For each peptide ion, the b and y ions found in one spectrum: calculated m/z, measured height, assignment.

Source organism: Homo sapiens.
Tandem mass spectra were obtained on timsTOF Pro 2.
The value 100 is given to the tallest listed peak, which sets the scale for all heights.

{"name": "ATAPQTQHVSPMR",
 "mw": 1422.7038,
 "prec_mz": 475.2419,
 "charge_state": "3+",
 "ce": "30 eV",
 "mz_array": [403.21, 467.74, 490.24, 570.29, 589.31, 590.80, 625.30, 726.37, 1180.59],
 "intensity_array": [76, 98, 66, 41, 28, 90, 64, 41, 100],
 "label": ["y3", "b9²⁺", "y4", "b6", "y5", "y10²⁺", "b12²⁺", "y6", "y10"]}

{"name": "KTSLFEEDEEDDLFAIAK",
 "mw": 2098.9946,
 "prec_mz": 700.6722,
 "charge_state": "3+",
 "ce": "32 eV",
 "mz_array": [218.15, 317.18, 331.23, 402.27, 418.21, 430.27, 540.25, 549.34, 577.33, 662.42, 706.38, 719.80, 777.45, 835.42, 892.42, 892.48, 950.45, 1021.52, 1079.49, 1208.53, 1438.59],
 "intensity_array": [61, 39, 41, 100, 82, 15, 58, 48, 100, 38, 50, 78, 39, 59, 56, 58, 93, 26, 35, 41, 39],
 "label": ["y2", "b3", "y3", "y4", "b7²⁺", "b4", "b9²⁺", "y5", "b5", "y6", "b6", "b12²⁺", "y7", "b7", "y15²⁺", "y8", "b8", "y9", "b9", "b10", "b12"]}

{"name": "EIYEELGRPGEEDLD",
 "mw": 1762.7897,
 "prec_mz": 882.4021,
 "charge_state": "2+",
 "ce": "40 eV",
 "mz_array": [243.13, 406.20, 491.20, 535.24, 620.24, 664.28, 774.32, 777.37, 834.39, 930.42, 987.44, 990.49, 1087.54, 1100.52, 1229.56, 1273.61, 1358.61, 1517.68, 1521.67],
 "intensity_array": [23, 22, 14, 35, 3, 24, 100, 10, 15, 19, 45, 66, 8, 14, 18, 16, 11, 8, 10],
 "label": ["b2", "b3", "y4", "b4", "y5", "b5", "y7", "b6", "b7", "y8", "y9", "b8", "b9", "y10", "y11", "b11", "y12", "b13", "y13"]}

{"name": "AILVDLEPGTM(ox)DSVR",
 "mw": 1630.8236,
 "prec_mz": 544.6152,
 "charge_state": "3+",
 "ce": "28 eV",
 "mz_array": [298.21, 439.71, 476.25, 512.31, 781.35, 878.40],
 "intensity_array": [100, 72, 99, 18, 22, 61],
 "label": ["b3", "y8²⁺", "y4", "b5", "y7", "y8"]}